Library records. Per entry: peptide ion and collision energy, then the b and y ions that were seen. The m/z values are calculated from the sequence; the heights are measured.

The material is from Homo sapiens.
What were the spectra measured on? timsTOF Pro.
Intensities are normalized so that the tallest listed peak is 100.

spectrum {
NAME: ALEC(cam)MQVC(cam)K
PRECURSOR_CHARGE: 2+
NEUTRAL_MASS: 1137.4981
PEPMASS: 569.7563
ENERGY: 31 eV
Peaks
[307.143, 65%] <y2> / [314.171, 100%] <b3> / [406.212, 68%] <y3> / [534.270, 71%] <y4>
[665.311, 56%] <y5> / [825.342, 7%] <y6> / [954.384, 78%] <y7> / [1067.468, 50%] <y8>
}

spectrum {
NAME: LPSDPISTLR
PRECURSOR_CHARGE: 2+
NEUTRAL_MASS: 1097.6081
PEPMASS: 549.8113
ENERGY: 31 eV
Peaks
[288.203, 8%] <y2> / [298.176, 13%] <b3> / [389.251, 4%] <y3> / [413.203, 14%] <b4>
[476.283, 8%] <y4> / [510.256, 10%] <b5> / [589.367, 7%] <y5> / [623.340, 5%] <b6>
[686.420, 100%] <y6> / [801.446, 6%] <y7> / [811.420, 5%] <b8> / [888.479, 34%] <y8>
[924.504, 3%] <b9> / [985.531, 21%] <y9>
}

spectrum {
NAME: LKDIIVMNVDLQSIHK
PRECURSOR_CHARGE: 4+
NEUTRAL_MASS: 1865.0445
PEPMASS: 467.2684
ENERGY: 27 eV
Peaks
[357.213, 100%] <b3> / [470.297, 43%] <b4> / [484.288, 41%] <y4> / [583.381, 34%] <b5>
[612.346, 60%] <y5> / [840.457, 52%] <y7> / [939.526, 10%] <y8> / [1053.569, 34%] <y9>
}

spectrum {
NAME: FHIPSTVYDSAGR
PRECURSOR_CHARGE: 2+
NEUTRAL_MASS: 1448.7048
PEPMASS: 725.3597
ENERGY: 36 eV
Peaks
[285.135, 100%] <b2> / [390.210, 67%] <y4> / [398.219, 100%] <b3> / [782.420, 88%] <b7>
[955.448, 66%] <y9> / [1052.501, 89%] <y10> / [1165.585, 92%] <y11>
}

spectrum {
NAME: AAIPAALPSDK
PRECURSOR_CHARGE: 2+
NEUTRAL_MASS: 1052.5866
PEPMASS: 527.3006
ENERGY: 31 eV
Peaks
[349.172, 68%] <y3> / [353.218, 38%] <b4> / [446.225, 66%] <y4> / [559.309, 100%] <y5>
[630.346, 40%] <y6> / [701.383, 39%] <y7> / [798.436, 100%] <y8> / [911.520, 40%] <y9>
[982.557, 34%] <y10>
}

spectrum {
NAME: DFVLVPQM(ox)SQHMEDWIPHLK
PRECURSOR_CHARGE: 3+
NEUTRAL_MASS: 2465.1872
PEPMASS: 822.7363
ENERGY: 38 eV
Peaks
[362.171, 70%] <b3> / [475.255, 75%] <b4> / [494.309, 54%] <y4> / [760.869, 93%] <y12++>
[898.416, 100%] <y14++> / [930.408, 42%] <b15++> / [946.943, 80%] <y15++> / [996.477, 29%] <y16++>
[1037.542, 49%] <y8> / [1053.019, 56%] <y17++> / [1298.620, 25%] <b11>
}